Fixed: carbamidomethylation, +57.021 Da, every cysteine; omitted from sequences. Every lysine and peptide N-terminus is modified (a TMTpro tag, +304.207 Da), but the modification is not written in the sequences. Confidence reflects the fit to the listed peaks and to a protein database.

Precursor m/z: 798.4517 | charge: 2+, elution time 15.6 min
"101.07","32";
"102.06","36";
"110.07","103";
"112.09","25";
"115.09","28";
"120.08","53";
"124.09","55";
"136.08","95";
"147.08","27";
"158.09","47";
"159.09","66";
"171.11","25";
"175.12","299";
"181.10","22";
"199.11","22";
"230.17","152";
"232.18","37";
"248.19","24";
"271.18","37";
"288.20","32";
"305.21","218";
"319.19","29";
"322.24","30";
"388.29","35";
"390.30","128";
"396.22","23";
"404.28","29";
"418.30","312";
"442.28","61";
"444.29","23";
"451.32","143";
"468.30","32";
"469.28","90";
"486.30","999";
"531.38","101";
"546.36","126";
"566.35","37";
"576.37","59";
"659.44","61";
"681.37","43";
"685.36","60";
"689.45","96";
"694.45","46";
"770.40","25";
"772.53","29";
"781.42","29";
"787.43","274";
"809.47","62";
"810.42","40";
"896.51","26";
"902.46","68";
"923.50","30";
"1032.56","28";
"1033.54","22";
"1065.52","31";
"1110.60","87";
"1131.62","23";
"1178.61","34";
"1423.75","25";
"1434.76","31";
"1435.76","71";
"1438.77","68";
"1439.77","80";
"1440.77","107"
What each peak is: 175.12 = y1 +R; 288.20 = y2 +L; 486.30 = y4 +PT; 787.43 = y7 +SVD; 902.46 = y8 +N(+0.98); 1065.52 = y9 +Y; 1178.61 = y10 +L; 418.30 = b1 +L; 531.38 = b2 +L; 694.45 = b3 +Y; 809.47 = b4 +N(+0.98); 896.51 = b5 +S; 1110.60 = b7 +VD; 158.09 = y1-NH3; 271.18 = y2-NH3; 468.30 = y4-H2O; 469.28 = y4-NH3; 770.40 = y7-NH3; 390.30 = a1; 171.11 = int PT-CO; 181.10 = int PT-H2O; 199.11 = int PT; 112.09 = imm(R-NH3); 136.08 = imm(Y); 305.21 = whole tag
Call: LLYN(+0.98)SVDPTLR
Match confidence: 99%
Close rivals: nothing close
Modifications: deamidation on N4 | Monoisotopic mass: 1594.8891 Da | Error: -0.2 ppm | Bonds covered: 8 of 10 | Source protein: Unconventional myosin-Ig (Myo1g, Q5SUA5) | Position in protein: 552-562 | Taxon: Mus musculus | Measured neutral mass: 1594.889 Da | Residues the ladder does not order: V6-D7, P8-T9

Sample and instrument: The sample originates from Mus musculus. SDS lysis, PAC/SP3 Lys-C/trypsin digestion, TMTpro 16-plex labelling and pooling, Ti-IMAC phosphoenrichment, high-pH fractionation (46 proteome or 12 phospho fractions), Evosep One 60 SPD, Orbitrap Exploris 480 positive Top10 DDA with HCD. Recorded for this sample: material: hematopoietic progenitor cells; extract: total proteome; mixed genotypes: Csnk1a1 wild type, heterozygous floxed, haploinsufficient, E98V mutant; fraction: 28. The protease here was trypsin. The spectra come from Orbitrap Exploris 480, and fragmentation was by HCD.